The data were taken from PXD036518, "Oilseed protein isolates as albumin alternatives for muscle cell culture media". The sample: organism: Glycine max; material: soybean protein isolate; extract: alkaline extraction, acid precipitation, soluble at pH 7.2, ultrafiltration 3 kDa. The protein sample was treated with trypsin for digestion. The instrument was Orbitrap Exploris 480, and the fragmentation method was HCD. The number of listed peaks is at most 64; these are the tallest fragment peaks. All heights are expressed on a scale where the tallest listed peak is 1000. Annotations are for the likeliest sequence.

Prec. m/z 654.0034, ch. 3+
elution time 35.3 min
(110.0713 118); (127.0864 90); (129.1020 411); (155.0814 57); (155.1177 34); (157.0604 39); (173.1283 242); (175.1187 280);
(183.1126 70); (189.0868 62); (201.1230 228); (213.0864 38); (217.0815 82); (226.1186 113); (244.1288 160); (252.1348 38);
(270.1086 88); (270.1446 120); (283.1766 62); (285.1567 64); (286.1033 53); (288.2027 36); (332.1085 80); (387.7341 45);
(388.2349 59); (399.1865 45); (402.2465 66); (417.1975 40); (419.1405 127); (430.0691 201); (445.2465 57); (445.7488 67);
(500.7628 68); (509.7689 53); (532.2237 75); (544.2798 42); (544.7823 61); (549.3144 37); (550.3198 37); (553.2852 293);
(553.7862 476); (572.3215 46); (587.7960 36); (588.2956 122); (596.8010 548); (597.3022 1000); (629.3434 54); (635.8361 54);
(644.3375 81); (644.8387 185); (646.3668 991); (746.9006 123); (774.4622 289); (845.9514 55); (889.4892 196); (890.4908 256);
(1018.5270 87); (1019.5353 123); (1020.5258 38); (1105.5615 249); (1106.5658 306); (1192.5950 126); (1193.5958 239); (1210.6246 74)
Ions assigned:
| m/z | ion |
|---|---|
| 1210.6246 | y11 |
| 746.9006 | y14^2 |
| 845.9514 | y16^2 |
| 155.0814 | b2 |
| 270.1086 | b3 |
| 129.1020 | y1-18 |
| 244.1288 | y2-18 |
| 1193.5958 | y11-17 |
| 597.3022 | y11-17^2 |
| 127.0864 | a2 |
| 283.1766 | PGK internal |
| 285.1567 | VGQ internal |
| 110.0713 | H immonium |
Candidate sequences:
- GPDPTPGKPMSVGQHVIDK (prob. 40%)